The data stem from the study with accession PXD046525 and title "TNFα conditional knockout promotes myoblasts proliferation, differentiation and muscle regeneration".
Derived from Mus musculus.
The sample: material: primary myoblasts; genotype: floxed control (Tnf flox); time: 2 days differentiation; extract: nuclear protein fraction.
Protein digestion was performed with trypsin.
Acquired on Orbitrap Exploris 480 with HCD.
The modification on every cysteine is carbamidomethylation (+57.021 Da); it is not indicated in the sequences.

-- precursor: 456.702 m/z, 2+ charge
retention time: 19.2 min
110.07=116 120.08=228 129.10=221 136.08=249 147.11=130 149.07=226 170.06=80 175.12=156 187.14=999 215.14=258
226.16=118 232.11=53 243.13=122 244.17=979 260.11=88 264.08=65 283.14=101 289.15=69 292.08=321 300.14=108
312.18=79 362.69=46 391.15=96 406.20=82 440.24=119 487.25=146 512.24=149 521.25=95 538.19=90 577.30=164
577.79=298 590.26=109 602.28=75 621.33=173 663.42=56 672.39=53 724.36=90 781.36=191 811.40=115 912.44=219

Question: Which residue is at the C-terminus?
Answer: The residue is lysine (K).

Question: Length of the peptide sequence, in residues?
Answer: Number of residues: 7.

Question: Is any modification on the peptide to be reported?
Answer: None to report.

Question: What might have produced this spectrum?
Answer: MCVYDPK
Certainty: 99%

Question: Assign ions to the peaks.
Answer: y1 at 147.11, y2 at 244.17, y5 at 621.33, y6 at 781.36, b2 at 292.08, b3 at 391.15, y1-H2O at 129.10, y2-H2O at 226.16, a2 at 264.08, internal-CVYD at 538.19, immonium Y at 136.08
Likely co-fragmented peptide: TILETSFHQHR, charge 3, m/z 456.91; its peaks: y1 at 175.12, b2 at 215.14, y2 at 312.18, y3 at 440.24, y4 at 577.30, y5 at 724.36, y6 at 811.40, y7 at 912.44